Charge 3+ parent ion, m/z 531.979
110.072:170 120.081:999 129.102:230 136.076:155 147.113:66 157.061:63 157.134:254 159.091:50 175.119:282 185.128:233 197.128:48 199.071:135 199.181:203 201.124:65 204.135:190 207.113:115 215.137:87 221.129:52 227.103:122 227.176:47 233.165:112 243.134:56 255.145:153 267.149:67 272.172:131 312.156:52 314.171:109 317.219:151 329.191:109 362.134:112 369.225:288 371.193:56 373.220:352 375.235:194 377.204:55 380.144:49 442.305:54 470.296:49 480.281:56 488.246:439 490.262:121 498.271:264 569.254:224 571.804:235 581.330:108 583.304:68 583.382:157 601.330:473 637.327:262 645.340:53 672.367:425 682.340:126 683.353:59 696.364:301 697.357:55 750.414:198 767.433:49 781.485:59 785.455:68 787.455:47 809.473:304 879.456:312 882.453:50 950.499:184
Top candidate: LLKDLPELALDTPR
Estimated probability: 0.99
Modified residues: none; Share of listed intensity explained: 32%; Bond coverage: 10 of 13; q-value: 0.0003; Precursor neutral mass: 1592.915 Da; Order not shown by the fragments: K3-D4, P6-E7
Ions assigned:
110.072 170 none
120.081 999 none
129.102 230 none
136.076 155 none
147.113 66 none
157.061 63 none
157.134 254 none
159.091 50 none
175.119 282 y1
185.128 233 none
197.128 48 none
199.071 135 none
199.181 203 a2
201.124 65 none
204.135 190 none
207.113 115 none
215.137 87 none
221.129 52 none
227.103 122 none
227.176 47 b2
233.165 112 none
243.134 56 none
255.145 153 y2-17
267.149 67 none
272.172 131 y2
312.156 52 none
314.171 109 int ELA
317.219 151 none
329.191 109 none
362.134 112 none
369.225 288 none
371.193 56 none
373.220 352 y3
375.235 194 none
377.204 55 none
380.144 49 none
442.305 54 a4
470.296 49 b4
480.281 56 none
488.246 439 y4
490.262 121 none
498.271 264 none
569.254 224 none
571.804 235 none
581.330 108 none
583.304 68 none
583.382 157 b5
601.330 473 y5
637.327 262 none
645.340 53 none
672.367 425 y6
682.340 126 none
683.353 59 none
696.364 301 none
697.357 55 none
750.414 198 none
767.433 49 none
781.485 59 a7
785.455 68 y7
787.455 47 none
809.473 304 b7
879.456 312 none
882.453 50 none
950.499 184 none

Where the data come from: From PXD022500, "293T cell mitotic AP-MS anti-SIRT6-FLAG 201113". Sample species: Homo sapiens. Sample details: strain: HEK293T; material: cells; treatment: paclitaxel (mitotic arrest); time: mitosis; medium: DMEM with 10% fetal bovine serum; extract: anti-FLAG immunoprecipitation, in-gel digest. Cleavage enzyme: trypsin. Tandem mass spectra were obtained on Q Exactive HF by means of HCD fragmentation.